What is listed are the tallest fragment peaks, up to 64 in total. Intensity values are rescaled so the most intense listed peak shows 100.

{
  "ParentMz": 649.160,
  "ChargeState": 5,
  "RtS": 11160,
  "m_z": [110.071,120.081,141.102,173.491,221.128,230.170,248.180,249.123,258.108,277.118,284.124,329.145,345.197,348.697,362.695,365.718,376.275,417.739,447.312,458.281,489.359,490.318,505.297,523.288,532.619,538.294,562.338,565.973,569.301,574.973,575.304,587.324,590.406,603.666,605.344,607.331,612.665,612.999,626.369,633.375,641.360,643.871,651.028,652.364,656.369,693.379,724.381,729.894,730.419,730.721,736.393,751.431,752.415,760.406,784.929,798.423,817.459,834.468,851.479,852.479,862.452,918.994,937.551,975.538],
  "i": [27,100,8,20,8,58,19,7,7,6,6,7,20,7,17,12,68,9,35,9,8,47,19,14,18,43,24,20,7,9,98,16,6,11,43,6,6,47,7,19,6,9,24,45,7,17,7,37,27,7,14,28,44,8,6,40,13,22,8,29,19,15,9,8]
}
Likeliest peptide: [TMT6plex]-N[Deamidated]NIDK[TMT6plex]LEGDHQLIQEALVFDNK[TMT6plex] - 95%
Share of listed intensity explained: 59%
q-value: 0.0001
Protein: Actinin alpha 2 (ACTN2, A0A8D1QD64)
Protein positions: 690-711
Protein's organism: Sus scrofa
Assigned peaks:
  110.071 immonium H
  120.081 immonium F
  230.170 cleaved tag
  258.108 int QE
  329.145 int QEA
  345.197 b_1
  376.275 y_1
  490.318 y_2
  532.619 b_10(3+)
  575.304 b_11(3+)
  605.344 y_3
  612.999 b_12(3+)
  643.871 b_7(2+)
  693.379 b_14(3+)
  729.894 b_9(2+)
  736.393 b_15(3+)
  751.431 y_11-NH3(2+)
  752.415 y_4
  798.423 b_10(2+)
  851.479 y_5
  852.479 y_18(3+)
  862.452 b_11(2+)
  918.994 b_12(2+)
  975.538 b_13(2+)

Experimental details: Sample species: Sus scrofa domesticus. Recorded for this sample: strain: Large White; material: myocardial tissue. Digest: trypsin. Data were collected with HCD fragmentation on Orbitrap Fusion.